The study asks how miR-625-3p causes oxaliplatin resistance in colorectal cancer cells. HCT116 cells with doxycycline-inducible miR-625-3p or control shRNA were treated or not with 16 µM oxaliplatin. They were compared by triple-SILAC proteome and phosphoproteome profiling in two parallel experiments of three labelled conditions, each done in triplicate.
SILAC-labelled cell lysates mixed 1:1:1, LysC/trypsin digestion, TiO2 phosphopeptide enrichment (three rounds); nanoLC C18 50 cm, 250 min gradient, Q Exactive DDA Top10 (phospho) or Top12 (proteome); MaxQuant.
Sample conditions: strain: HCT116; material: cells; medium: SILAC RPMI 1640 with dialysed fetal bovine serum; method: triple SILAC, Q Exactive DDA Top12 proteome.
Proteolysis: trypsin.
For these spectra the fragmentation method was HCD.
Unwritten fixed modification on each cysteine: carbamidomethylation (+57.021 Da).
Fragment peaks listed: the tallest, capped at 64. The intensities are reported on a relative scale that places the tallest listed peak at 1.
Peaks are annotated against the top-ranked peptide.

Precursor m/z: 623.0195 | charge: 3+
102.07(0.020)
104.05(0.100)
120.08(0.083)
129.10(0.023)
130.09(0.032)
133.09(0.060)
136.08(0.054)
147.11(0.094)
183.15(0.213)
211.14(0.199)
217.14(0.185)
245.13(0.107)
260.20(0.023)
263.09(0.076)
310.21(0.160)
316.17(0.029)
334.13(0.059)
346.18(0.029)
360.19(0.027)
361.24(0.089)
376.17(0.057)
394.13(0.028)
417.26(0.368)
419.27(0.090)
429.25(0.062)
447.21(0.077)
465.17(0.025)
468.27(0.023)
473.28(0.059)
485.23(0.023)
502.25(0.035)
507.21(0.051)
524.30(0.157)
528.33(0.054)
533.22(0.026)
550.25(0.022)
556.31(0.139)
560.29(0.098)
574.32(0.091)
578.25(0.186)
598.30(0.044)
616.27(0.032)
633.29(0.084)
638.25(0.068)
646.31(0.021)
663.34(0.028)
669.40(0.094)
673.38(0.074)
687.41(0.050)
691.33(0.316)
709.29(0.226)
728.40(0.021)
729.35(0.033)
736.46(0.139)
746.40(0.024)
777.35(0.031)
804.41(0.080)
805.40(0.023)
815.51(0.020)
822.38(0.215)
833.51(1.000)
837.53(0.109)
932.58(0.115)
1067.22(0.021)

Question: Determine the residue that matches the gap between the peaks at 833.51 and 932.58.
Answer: The gap comes to 99.07. The residue that fits is valine (V), residue mass 99.07.

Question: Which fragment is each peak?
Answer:
y(1): 147.11
y(2): 260.20
y(3): 361.24
y(4): 524.30
y(6): 736.46
y(7): 833.51
y(7)²⁺: 417.26
y(8): 932.58
b(2): 245.13
b(3): 376.17
b(4): 507.21
b(5): 638.25
b(6): 709.29
b(7): 822.38
y(1)-H2O: 129.10
y(1)-NH3: 130.09
y(7)-H2O: 815.51
a(2): 217.14
int(PL-CO): 183.15
int(PL): 211.14
int(MM): 263.09
int(LVP): 310.21
int(MAL): 316.17
int(MMA): 334.13
int(MMM): 394.13
int(MALL): 429.25
int(MMAL): 447.21
int(PLVY): 473.28
int(PLVYT): 574.32
imm M: 104.05
imm Y: 136.08

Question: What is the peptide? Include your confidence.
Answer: MLMMMALLVPLVYTIK, probable

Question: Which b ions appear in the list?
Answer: b2, b3, b4, b5, b6 and b7.